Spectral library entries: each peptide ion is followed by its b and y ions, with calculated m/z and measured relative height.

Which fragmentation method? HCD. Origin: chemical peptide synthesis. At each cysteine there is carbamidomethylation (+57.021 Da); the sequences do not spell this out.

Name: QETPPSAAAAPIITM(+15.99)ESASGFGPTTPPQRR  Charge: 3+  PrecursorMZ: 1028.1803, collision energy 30
175.119: 203 <y1>,
258.108: 999 <b2>,
359.156: 907 <b3>,
729.876: 290 <y14(2+)>,
1080.049: 374 <y20(2+)>,
1115.568: 472 <y21(2+)>,
1151.086: 450 <y22(2+)>,
1186.605: 575 <y23(2+)>,
1222.124: 384 <y24(2+)>,
1265.640: 401 <y25(2+)>,
1314.166: 940 <y26(2+)>,
1362.692: 600 <y27(2+)>,
1413.216: 329 <y28(2+)>

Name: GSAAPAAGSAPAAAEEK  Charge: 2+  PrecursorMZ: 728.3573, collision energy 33
145.061: 37 <b2>,
147.113: 91 <y1>,
216.098: 482 <b3>,
276.155: 121 <y2>,
287.135: 281 <b4>,
384.188: 170 <b5>,
405.198: 158 <y3>,
437.219: 286 <y9(2+)>,
455.225: 257 <b6>,
476.235: 207 <y4>,
526.262: 157 <b7>,
547.272: 187 <y5>,
583.283: 18 <b8>,
585.293: 667 <y13(2+)>,
618.309: 43 <y6>,
620.812: 38 <y14(2+)>,
670.315: 14 <b9>,
715.362: 999 <y7>,
741.353: 21 <b10>,
786.399: 228 <y8>,
873.431: 152 <y9>,
930.453: 545 <y10>,
980.480: 14 <b13>,
1001.490: 485 <y11>,
1051.517: 11 <b14>,
1072.527: 252 <y12>,
1169.580: 785 <y13>

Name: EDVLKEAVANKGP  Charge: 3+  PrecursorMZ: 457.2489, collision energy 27
116.071: 116 <y1>,
173.092: 113 <y2>,
243.637: 125 <y5(2+)>,
245.077: 141 <b2>,
293.171: 110 <y6(2+)>,
301.187: 173 <y3>,
328.690: 8 <y7(2+)>,
344.145: 67 <b3>,
415.230: 260 <y4>,
457.259: 513 <y9(2+)>,
486.267: 999 <y5>,
513.801: 231 <y10(2+)>,
563.335: 166 <y11(2+)>,
585.336: 193 <y6>,
599.327: 9 <b11(2+)>,
620.848: 85 <y12(2+)>,
627.838: 19 <b12(2+)>,
656.373: 79 <y7>,
714.367: 19 <b6>,
785.404: 131 <b7>,
785.415: 131 <y8>,
884.472: 8 <b8>,
913.510: 9 <y9>

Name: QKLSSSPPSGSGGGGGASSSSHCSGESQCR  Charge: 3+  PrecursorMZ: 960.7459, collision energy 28
257.161: 65 <b2>,
370.245: 178 <b3>,
550.240: 66 <y4>,
560.717: 44 <y9(2+)>,
604.233: 53 <y10(2+)>,
631.341: 172 <b6>,
736.304: 39 <y6>,
798.810: 36 <y15(2+)>,
823.336: 89 <y7>,
912.853: 66 <y19(2+)>,
956.369: 61 <y20(2+)>,
983.367: 113 <y8>,
984.880: 68 <y21(2+)>,
1076.922: 184 <y23(2+)>,
1120.426: 56 <y9>,
1125.448: 999 <y24(2+)>,
1168.964: 181 <y25(2+)>,
1212.480: 125 <y26(2+)>,
1255.996: 332 <y27(2+)>,
1312.538: 245 <y28(2+)>

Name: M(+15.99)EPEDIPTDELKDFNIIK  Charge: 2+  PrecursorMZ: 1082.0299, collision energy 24
260.197: 111 <y2>,
277.085: 109 <b2>,
487.324: 49 <y4>,
618.208: 416 <b5>,
634.392: 129 <y5>,
731.292: 714 <b6>,
749.419: 82 <y6>,
877.514: 49 <y7>,
943.991: 999 <y16(2+)>,
1119.641: 127 <y9>,
1432.768: 868 <y12>,
1529.668: 65 <b13>,
1545.852: 143 <y13>,
1886.975: 59 <y16>

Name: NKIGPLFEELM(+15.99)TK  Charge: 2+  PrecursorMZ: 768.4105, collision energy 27
147.113: 29 <y1>,
243.145: 580 <b2>,
248.160: 67 <y2>,
356.229: 708 <b3>,
395.196: 52 <y3>,
413.251: 208 <b4>,
508.280: 67 <y4>,
510.303: 9 <b5>,
562.289: 37 <y9(2+)>,
590.800: 25 <y10(2+)>,
623.388: 38 <b6>,
637.323: 63 <y5>,
647.342: 31 <y11(2+)>,
695.358: 17 <b12(2+)>,
711.389: 133 <y12(2+)>,
766.365: 89 <y6>,
770.456: 36 <b7>,
899.499: 28 <b8>,
913.434: 91 <y7>,
1026.518: 16 <y8>,
1028.541: 32 <b9>,
1123.570: 300 <y9>,
1141.625: 25 <b10>,
1180.592: 999 <y10>,
1288.661: 28 <b11>,
1293.676: 513 <y11>,
1389.708: 15 <b12>

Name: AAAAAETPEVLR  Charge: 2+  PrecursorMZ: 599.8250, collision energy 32
143.081: 641 <b2>,
175.119: 89 <y1>,
214.119: 999 <b3>,
285.156: 481 <b4>,
288.203: 57 <y2>,
356.193: 115 <b5>,
357.711: 29 <y6(2+)>,
387.271: 68 <y3>,
457.751: 5 <y8(2+)>,
485.235: 35 <b6>,
493.269: 5 <y9(2+)>,
516.314: 21 <y4>,
528.788: 5 <y10(2+)>,
586.283: 21 <b7>,
613.367: 784 <y5>,
714.414: 631 <y6>,
843.457: 744 <y7>,
914.494: 893 <y8>,
985.531: 388 <y9>,
1056.568: 151 <y10>,
1127.605: 5 <y11>

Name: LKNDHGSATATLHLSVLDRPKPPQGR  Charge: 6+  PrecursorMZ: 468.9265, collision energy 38
175.119: 231 <y1>,
232.140: 82 <y2>,
242.186: 52 <b2>,
277.656: 68 <y5(2+)>,
360.199: 121 <y3>,
390.230: 68 <y7(2+)>,
457.252: 295 <y4>,
462.730: 66 <b9(2+)>,
468.280: 350 <y8(2+)>,
525.794: 53 <y9(2+)>,
533.974: 254 <y14(3+)>,
554.305: 263 <y5>,
582.336: 269 <y10(2+)>,
631.870: 274 <y11(2+)>,
675.386: 999 <y12(2+)>,
715.403: 77 <y20(3+)>,
731.928: 590 <y13(2+)>,
779.452: 264 <y7>,
800.458: 251 <y14(2+)>